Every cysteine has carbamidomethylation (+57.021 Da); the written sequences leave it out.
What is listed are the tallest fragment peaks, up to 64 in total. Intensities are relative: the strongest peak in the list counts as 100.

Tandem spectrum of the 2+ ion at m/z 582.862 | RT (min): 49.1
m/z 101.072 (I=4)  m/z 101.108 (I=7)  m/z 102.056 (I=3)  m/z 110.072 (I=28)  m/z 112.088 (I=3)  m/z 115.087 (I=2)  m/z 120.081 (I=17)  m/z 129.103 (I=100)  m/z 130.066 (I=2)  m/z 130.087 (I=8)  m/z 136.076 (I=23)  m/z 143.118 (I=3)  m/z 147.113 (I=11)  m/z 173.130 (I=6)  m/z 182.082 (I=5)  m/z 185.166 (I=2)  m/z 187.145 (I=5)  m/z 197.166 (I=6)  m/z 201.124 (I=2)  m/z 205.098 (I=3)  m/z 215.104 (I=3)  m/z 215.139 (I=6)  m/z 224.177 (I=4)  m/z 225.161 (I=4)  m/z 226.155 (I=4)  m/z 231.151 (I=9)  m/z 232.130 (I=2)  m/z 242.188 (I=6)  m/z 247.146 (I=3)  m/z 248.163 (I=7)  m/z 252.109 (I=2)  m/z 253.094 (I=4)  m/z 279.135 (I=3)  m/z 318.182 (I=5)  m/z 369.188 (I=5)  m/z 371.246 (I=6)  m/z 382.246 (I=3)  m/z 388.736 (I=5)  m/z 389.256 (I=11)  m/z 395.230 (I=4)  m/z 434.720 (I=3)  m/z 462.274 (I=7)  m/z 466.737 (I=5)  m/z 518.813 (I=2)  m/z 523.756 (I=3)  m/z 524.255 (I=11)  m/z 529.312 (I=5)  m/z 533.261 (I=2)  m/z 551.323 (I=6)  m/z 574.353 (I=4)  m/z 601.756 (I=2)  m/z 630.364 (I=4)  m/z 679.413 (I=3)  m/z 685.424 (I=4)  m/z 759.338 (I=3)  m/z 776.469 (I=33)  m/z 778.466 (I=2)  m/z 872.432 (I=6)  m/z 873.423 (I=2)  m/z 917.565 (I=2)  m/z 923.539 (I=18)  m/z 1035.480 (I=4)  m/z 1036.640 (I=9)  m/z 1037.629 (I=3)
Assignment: KLFPKGVFTK
Assignment confidence: high, 99%
Lower-ranked matches: none close
Modified residues: none
Chemical formula: C58H93N13O12
Calculated monoisotopic mass: 1163.7067 Da
Taxon: Homo sapiens
Observed mass: 1163.709 Da
Residues the ladder does not order: G6-V7
Annotation: 147.113 -> y1 +K, 248.163 -> y2 +T, 395.230 -> y3 +F, 551.323 -> y5 +GV, 679.413 -> y6 +K, 776.469 -> y7 +P, 388.736 -> y7 2+, 923.539 -> y8 +F, 462.274 -> y8 2+, 518.813 -> y9 2+ +L, 242.188 -> b2 +KL, 389.256 -> b3 +F, 917.565 -> b8, 129.103 -> y1-H2O, 130.087 -> y1-NH3, 224.177 -> b2-H2O, 225.161 -> b2-NH3, 371.246 -> b3-H2O, 101.108 -> a1, 574.353 -> precursor-NH3 2+, 382.246 -> internal-PKGV, 529.312 -> internal-PKGVF, 630.364 -> internal-PKGVFT, 120.081 -> imm(F)

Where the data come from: Source organism: Homo sapiens. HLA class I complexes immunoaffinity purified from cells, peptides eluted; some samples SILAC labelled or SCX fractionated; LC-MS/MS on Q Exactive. Recorded for this sample: material: cells; extract: HLA class I bound peptides (immunoprecipitation); method: Q Exactive. The peptide ions were fragmented by HCD.